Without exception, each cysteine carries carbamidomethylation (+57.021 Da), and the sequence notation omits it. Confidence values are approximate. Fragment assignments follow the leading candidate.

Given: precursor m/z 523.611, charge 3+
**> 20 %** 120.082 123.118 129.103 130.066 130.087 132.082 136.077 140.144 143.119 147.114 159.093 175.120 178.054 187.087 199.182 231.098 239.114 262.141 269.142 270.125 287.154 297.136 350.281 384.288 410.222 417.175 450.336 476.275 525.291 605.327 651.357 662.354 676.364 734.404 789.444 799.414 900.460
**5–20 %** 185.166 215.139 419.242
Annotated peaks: y1 +K 147.114; y2 +D 262.141; y4 +TL 476.275; y5 +W 662.354; y6 +H 799.414; y7 +T 900.460; y1-H2O 129.103; y1-NH3 130.087; b2-H2O 297.136; b3-H2O 410.222; a2 287.154; imm W 159.093
Candidate sequences:
* QWLLQTHWTLDK, confident
Molecular formula: C74H109N19O19
Theoretical neutral mass: 1567.8147 Da
Explained intensity: 37%
Observed mass: 1567.811 Da
Residues the ladder does not order: Q1-Q5, T9-L10

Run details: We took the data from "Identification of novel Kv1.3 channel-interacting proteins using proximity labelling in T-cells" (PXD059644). Taxonomy: Homo sapiens. Conditions of this sample: strain: Jurkat clone E6-1; material: cells; medium: RPMI-1640 with 10% FBS. Proteolysis was carried out with trypsin. Instrument | Q Exactive. These are deconvoluted peaks, so an ion of higher charge, the precursor included, can appear at its 1+ m/z.